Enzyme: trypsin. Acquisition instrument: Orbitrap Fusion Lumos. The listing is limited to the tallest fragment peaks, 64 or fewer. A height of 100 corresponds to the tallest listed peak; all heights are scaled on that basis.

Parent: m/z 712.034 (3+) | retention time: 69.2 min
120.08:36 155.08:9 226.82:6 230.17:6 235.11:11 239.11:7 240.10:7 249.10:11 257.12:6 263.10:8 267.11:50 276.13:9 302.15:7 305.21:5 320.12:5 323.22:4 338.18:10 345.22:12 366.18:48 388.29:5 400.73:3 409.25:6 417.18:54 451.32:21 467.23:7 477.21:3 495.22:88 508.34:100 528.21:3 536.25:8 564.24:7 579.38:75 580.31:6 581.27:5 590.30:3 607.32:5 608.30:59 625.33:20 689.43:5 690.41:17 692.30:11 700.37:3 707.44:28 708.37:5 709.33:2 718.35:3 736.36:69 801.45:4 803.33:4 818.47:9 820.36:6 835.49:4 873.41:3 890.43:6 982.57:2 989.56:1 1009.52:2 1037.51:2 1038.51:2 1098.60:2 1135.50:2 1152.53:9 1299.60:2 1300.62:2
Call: [Acetyl]-SHVELQPGFDFQQAGK[TMTpro]
Estimated confidence: 99%
Elemental formula: C90[13C]7H145N23[15N]2O29
Explained intensity: 88%
Bonds covered: 13 of 15
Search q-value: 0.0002
Observed mass: 2133.080 Da
Residues the ladder does not order: S1-H2, P7-G8
Peak assignments: imm. F = 120.08, PG internal = 155.08, FD-28 internal = 235.11, a2 = 239.11, b2-18 = 249.10, QQ internal = 257.12, FD internal = 263.10, b2 = 267.11, FQ internal = 276.13, PGF internal = 302.15, intact tag = 305.21, GFD internal = 320.12, a3 = 338.18, b3 = 366.18, PGFD internal = 417.18, y1 = 451.32, a4 = 467.23, b4-18 = 477.21, b4 = 495.22, y2 = 508.34, PGFDF internal = 564.24, y3 = 579.38, a5 = 580.31, b5-18 = 590.30, b5 = 608.30, y4-18 = 689.43, y4-17 = 690.41, PGFDFQ internal = 692.30, y4 = 707.44, a6 = 708.37, b6-18 = 718.35, b6 = 736.36, y5-17 = 818.47, y5 = 835.49, b8-17 = 873.41, b8 = 890.43, y6 = 982.57, b9 = 1037.51, b10-17 = 1135.50, b10 = 1152.53, b11 = 1299.60, b11 isotope = 1300.62